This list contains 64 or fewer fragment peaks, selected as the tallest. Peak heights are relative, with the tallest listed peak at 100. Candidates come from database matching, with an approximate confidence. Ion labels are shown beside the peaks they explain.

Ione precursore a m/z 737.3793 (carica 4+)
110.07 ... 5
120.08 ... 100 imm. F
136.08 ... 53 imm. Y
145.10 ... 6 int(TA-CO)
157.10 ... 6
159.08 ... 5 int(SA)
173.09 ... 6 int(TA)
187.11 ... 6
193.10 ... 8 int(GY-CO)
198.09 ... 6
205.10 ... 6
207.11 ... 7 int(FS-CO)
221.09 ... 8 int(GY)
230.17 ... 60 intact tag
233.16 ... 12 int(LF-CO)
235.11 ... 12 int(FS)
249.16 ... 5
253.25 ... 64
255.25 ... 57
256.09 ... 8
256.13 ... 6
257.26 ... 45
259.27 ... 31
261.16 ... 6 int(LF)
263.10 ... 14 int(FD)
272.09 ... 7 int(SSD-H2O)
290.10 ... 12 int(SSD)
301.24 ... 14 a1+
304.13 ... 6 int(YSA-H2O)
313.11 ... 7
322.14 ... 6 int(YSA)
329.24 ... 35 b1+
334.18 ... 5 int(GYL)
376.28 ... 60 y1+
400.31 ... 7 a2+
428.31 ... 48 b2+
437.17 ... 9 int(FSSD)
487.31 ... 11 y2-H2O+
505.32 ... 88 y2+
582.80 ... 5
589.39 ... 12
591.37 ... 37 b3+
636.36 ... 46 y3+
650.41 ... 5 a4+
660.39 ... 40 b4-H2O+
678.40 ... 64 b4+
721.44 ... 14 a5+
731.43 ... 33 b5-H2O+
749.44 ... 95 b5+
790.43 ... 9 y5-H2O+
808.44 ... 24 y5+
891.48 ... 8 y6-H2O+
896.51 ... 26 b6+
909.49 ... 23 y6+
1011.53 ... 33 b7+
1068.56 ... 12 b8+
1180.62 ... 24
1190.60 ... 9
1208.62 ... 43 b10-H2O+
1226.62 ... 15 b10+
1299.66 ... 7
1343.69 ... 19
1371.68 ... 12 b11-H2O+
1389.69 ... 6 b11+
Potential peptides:
1. [TMT6plex]-VVYSAFDGTGYLFSSDVTATMEK[TMT6plex] | confident
Mods: a TMT 6/10/11-plex tag on the N-terminus and a TMT 6/10/11-plex tag on K23
Formula: C128[13C]8H206N26[15N]2O42S
Calculated mass: 2945.4774 Da
Precursor mass error: +3.6 ppm
Protein: UspA domain-containing protein (KIW84_064127, A0A9D4WD51)
Protein positions: 51-73
Measured neutral mass: 2945.488 Da
Order not fixed by the main ion series: T9-G10, L12-V17, A19-T20

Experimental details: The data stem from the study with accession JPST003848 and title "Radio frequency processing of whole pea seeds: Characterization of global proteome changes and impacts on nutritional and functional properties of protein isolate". The sample was taken from Lathyrus oleraceus subsp. oleraceus. Recorded for this sample: material: seed protein isolate. Digest: trypsin. Note that the instrument was Q Exactive.